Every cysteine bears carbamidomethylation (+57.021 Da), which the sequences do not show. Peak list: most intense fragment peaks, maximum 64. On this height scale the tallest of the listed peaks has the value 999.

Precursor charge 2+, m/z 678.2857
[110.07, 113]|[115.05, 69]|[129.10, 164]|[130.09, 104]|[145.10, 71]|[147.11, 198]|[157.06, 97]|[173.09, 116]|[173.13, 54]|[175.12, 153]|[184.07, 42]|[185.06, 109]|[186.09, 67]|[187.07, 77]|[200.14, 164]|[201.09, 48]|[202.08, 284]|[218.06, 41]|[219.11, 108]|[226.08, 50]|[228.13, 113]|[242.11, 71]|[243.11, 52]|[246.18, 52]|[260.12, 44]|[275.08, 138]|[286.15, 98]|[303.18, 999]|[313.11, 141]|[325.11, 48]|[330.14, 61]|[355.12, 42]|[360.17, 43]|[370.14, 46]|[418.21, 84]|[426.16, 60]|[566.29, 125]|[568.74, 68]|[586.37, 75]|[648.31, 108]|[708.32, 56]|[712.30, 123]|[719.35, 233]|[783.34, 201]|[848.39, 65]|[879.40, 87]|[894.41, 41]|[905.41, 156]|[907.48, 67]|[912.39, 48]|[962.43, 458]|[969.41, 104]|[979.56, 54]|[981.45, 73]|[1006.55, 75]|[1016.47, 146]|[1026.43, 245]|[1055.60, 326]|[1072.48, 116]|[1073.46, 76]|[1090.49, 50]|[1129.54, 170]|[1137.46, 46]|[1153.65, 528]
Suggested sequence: SNQGGEAM[Oxidation]FDQR
Confidence in the match: 99%
Not ruled out: n/a
Monoisotopic mass: 1354.5572 Da
Error: -0.2 ppm
Intensity explained: 49%
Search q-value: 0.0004
Peaks accounted for: y2+ 303.18, y9-CH4SO+ 962.43, b2+ 202.08, y9+ 1026.43, y6-CH4SO+ 719.35, y6+ 783.34, y8-CH4SO+ 905.41, y1+ 175.12, b3-NH3+ 313.11, y5+ 712.30, b2-NH3+ 185.06, y5-CH4SO+ 648.31, y8+ 969.41, y2-NH3+ 286.15, y3+ 418.21, y10-H2O++ 568.74, y7-CH4SO+ 848.39, b3+ 330.14, internal QGG 243.11, y10-CH4SO+ 1090.49, y7+ 912.39, b4-NH3+ 370.14, y10-NH3+ 1137.46, b2-H2O+ 184.07

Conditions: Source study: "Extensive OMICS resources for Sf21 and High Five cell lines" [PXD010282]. Species listed for the study: Spodoptera frugiperda and Trichoplusia ni. Recorded for this sample: strain: Sf21; material: cells; extract: tryptic peptides, high pH reversed-phase prefractionated; method: MaxQuant Andromeda peak list, HCD FTMS. Protein digestion was performed with trypsin. Fragment peaks have been charge-reduced to 1+ wherever their charge could be determined.